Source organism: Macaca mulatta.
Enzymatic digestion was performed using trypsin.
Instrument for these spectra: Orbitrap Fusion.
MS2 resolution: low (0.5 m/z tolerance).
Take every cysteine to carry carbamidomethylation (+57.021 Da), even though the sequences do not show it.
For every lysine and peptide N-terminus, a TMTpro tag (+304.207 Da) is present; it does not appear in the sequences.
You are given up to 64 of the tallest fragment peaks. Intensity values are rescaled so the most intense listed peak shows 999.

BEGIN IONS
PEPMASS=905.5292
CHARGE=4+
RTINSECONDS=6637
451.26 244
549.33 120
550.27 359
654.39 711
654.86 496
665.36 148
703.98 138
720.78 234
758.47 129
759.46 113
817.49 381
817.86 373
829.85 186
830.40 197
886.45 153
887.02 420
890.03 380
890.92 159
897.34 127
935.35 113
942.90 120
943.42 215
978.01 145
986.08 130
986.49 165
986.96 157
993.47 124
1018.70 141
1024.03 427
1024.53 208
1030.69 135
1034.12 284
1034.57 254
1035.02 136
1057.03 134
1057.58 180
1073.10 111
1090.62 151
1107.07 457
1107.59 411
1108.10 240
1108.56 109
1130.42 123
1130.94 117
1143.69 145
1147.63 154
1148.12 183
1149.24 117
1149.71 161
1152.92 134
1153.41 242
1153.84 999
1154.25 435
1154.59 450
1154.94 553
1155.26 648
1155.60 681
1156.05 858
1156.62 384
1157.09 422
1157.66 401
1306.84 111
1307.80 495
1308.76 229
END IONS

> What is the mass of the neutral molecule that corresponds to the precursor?
That works out to 3618.088 Da: (m/z − 1.00728) × 4.

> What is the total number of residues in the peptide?
It contains 24 residues.

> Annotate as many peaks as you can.
451.26 y1 +K
550.27 y2 +V
665.36 y3 +D
549.33 y4++ +K
1307.80 y6 +PL
703.98 y7++ +V
1090.62 y14++
817.49 y16+++ +RD
720.78 b10++
830.40 b12++ +FA
886.45 b13++ +L
943.42 b14++ +L
986.49 b15++ +S
1107.07 b17++ +LQ
1024.03 b22+++
654.39 y12+++ or y6++
1147.63 y15++ or b18-H2O++
1308.76 y6 M+1

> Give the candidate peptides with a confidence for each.
VDFTLSSDRDFALLSLQVPLKDVK [confident]

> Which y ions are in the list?
y1, y2, y3, y4, y6, y7, y14 and y16.

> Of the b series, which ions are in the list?
b10, b12, b13, b14, b15, b17 and b22.